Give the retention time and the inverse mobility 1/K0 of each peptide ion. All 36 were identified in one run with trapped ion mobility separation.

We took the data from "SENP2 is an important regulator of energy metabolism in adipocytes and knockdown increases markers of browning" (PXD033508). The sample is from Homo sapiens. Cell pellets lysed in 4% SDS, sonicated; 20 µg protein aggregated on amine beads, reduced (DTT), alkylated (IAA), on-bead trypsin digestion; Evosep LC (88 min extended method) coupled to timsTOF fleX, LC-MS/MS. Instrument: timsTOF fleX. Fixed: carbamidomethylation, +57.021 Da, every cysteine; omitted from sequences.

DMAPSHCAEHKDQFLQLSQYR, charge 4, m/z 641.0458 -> 1/K0 0.863, RT 26.6 min
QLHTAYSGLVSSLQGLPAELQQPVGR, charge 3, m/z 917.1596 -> 1/K0 0.965, RT 63.6 min
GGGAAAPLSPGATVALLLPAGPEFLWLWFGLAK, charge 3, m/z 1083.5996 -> 1/K0 1.062, RT 82.0 min
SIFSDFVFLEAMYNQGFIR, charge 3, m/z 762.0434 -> 1/K0 0.989, RT 80.9 min
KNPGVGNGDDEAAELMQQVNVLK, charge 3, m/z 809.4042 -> 1/K0 0.916, RT 51.8 min
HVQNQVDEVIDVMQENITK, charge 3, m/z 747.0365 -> 1/K0 0.955, RT 61.0 min
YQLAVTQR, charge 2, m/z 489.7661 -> 1/K0 0.830, RT 12.1 min
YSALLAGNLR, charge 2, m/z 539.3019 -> 1/K0 0.824, RT 30.5 min
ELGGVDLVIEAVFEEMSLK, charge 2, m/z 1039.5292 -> 1/K0 1.187, RT 81.4 min
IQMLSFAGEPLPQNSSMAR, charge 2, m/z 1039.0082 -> 1/K0 1.153, RT 50.9 min
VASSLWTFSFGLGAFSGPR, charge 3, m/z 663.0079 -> 1/K0 0.919, RT 79.7 min
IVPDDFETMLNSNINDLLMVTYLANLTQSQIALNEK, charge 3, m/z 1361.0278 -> 1/K0 1.182, RT 81.3 min
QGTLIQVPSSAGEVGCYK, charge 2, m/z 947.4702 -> 1/K0 1.109, RT 35.6 min
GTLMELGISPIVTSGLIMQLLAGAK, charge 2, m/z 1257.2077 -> 1/K0 1.333, RT 81.3 min
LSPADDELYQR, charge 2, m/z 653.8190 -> 1/K0 0.906, RT 18.3 min
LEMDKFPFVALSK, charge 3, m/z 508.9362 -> 1/K0 0.792, RT 55.4 min
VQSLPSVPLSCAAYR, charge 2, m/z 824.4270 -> 1/K0 1.040, RT 38.0 min
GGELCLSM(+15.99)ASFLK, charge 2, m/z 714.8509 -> 1/K0 0.981, RT 44.5 min
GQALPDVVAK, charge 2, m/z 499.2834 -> 1/K0 0.818, RT 15.8 min
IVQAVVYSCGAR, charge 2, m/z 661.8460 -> 1/K0 0.929, RT 15.1 min
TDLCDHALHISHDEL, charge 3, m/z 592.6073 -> 1/K0 0.803, RT 27.2 min
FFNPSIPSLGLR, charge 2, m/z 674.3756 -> 1/K0 0.928, RT 55.3 min
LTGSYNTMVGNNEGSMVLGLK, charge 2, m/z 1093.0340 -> 1/K0 1.171, RT 47.0 min
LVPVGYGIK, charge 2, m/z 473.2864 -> 1/K0 0.809, RT 24.5 min
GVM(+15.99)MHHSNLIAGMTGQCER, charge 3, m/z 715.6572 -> 1/K0 0.871, RT 18.1 min
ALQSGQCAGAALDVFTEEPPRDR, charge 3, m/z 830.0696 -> 1/K0 0.962, RT 39.7 min
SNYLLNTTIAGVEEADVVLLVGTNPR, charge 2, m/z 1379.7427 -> 1/K0 1.370, RT 80.2 min
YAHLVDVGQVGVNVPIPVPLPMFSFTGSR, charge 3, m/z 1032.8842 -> 1/K0 1.032, RT 79.4 min
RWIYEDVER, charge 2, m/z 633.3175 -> 1/K0 0.924, RT 25.0 min
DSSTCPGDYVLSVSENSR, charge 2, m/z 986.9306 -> 1/K0 1.095, RT 36.9 min
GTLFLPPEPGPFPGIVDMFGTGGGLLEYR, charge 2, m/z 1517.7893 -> 1/K0 1.417, RT 80.4 min
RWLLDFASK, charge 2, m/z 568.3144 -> 1/K0 0.861, RT 48.1 min
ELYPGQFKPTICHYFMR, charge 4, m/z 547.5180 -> 1/K0 0.875, RT 45.3 min
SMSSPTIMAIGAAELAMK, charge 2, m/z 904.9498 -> 1/K0 1.091, RT 71.5 min
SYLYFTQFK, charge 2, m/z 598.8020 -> 1/K0 0.888, RT 48.9 min
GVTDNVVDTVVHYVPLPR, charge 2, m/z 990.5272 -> 1/K0 1.168, RT 67.9 min